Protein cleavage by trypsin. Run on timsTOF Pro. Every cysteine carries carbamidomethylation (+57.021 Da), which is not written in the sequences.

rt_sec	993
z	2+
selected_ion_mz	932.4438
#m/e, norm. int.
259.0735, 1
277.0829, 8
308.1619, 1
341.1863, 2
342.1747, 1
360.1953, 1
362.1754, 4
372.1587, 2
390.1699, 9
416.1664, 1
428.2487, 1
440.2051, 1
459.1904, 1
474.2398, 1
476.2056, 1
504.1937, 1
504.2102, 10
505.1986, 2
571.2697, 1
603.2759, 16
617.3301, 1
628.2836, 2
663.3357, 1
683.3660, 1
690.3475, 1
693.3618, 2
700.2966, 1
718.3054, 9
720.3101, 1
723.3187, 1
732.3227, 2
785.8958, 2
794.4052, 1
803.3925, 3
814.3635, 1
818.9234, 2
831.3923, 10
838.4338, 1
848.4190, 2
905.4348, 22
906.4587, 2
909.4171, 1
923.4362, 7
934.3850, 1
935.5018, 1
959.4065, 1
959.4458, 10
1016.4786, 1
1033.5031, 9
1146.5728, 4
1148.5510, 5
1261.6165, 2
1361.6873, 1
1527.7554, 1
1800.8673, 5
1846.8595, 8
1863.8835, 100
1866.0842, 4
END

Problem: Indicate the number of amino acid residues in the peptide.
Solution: 16 residues long.

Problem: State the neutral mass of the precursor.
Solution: 1862.873 Da, found by subtracting 1.00728 from the m/z and multiplying the difference by 2.

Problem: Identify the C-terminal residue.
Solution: Lysine (K).

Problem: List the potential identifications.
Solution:
- M(+15.99)EINVDIQPDCTATLK, probability 99%

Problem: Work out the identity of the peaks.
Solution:
m/z 259.0735: b2-H2O
m/z 277.0829: b2
m/z 362.1754: a3
m/z 372.1587: b3-H2O
m/z 390.1699: b3
m/z 504.2102: b4
m/z 603.2759: b5
m/z 693.3618: y6
m/z 700.2966: b6-H2O
m/z 718.3054: b6
m/z 785.8958: y14-NH3 2+
m/z 794.4052: y14 2+
m/z 803.3925: a7
m/z 814.3635: b7-NH3
m/z 831.3923: b7
m/z 905.4348: y8
m/z 923.4362: precursor-H2O 2+
m/z 959.4458: b8
m/z 1016.4786: y9-NH3
m/z 1033.5031: y9
m/z 1146.5728: y10
m/z 1261.6165: y11
m/z 1863.8835: precursor

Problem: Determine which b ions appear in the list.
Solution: b2, b3, b4, b5, b6, b7 and b8.

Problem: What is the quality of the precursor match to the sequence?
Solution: Taking 932.4450 as the calculated m/z, the error equals -1.3 ppm.

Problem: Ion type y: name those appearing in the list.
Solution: y6, y8, y9, y10, y11 and y14.

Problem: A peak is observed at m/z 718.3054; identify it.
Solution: It is b6 at m/z 718.3054: the first 6 residues (MEINVD), charge 1+.